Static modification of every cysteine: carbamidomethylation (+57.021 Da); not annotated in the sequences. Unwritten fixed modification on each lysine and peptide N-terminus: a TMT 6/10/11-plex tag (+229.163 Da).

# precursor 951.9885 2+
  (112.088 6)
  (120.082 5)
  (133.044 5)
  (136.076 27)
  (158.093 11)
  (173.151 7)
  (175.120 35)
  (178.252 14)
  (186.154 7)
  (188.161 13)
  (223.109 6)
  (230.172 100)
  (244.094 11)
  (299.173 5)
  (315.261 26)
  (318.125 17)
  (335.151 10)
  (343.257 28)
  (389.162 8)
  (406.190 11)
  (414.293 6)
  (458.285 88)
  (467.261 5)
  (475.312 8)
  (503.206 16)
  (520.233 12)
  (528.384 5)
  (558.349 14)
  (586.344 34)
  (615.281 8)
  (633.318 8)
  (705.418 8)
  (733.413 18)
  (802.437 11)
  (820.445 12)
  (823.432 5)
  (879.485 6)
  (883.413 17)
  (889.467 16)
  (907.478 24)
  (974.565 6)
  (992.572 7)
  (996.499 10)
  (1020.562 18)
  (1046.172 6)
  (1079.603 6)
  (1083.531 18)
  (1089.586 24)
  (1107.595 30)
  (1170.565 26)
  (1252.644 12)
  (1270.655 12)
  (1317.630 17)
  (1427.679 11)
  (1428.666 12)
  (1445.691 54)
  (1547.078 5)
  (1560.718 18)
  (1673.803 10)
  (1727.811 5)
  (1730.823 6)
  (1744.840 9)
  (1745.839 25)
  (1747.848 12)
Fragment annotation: 175.120 is y1 +R, 335.151 is y2 +C, 406.190 is y3 +A, 520.233 is y4 +N, 633.318 is y5 +I, 883.413 is y7 +SY, 996.499 is y8 +L, 1083.531 is y9 +S, 1170.565 is y10 +S, 1317.630 is y11 +F, 1445.691 is y12 +Q, 1560.718 is y13 +D, 343.257 is b1 +L, 458.285 is b2 +D, 586.344 is b3 +Q, 733.413 is b4 +F, 820.445 is b5 +S, 907.478 is b6 +S, 1020.562 is b7 +L, 1107.595 is b8 +S, 1270.655 is b9 +Y, 158.093 is y1-17, 318.125 is y2-17, 389.162 is y3-17, 503.206 is y4-17, 1427.679 is y12-18, 1428.666 is y12-17, 802.437 is b5-18, 889.467 is b6-18, 1089.586 is b8-18, 1252.644 is b9-18, 315.261 is a1, 558.349 is a3, 705.418 is a4, 879.485 is a6, 992.572 is a7, 1079.603 is a8, 244.094 is internal-DQ, 299.173 is internal-INA, 112.088 is R-17 immonium, 120.082 is F immonium, 133.044 is C(cam) immonium, 136.076 is Y immonium, 230.172 is whole tag
Sequence: LDQFSSLSYINACR, very strong, 99%
Modified residues: only the fixed ones
Formula: C80[13C]4H132N21[15N]O26S
Monoisotopic mass: 1901.9508 Da
Precursor mass error: +6.1 ppm
Intensity explained: 84%
Protein: Radical SAM domain protein (Dhaf_4178, B8FTU4)
Position in protein: 409-422
Observed mass: 1901.962 Da

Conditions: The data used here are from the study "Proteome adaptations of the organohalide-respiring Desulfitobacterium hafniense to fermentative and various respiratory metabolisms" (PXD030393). The sample comes from Desulfitobacterium hafniense DCB-2. Proteins were subjected to digestion with trypsin. The peptide ions were fragmented by HCD; the mass spectrometer was Orbitrap Fusion Lumos.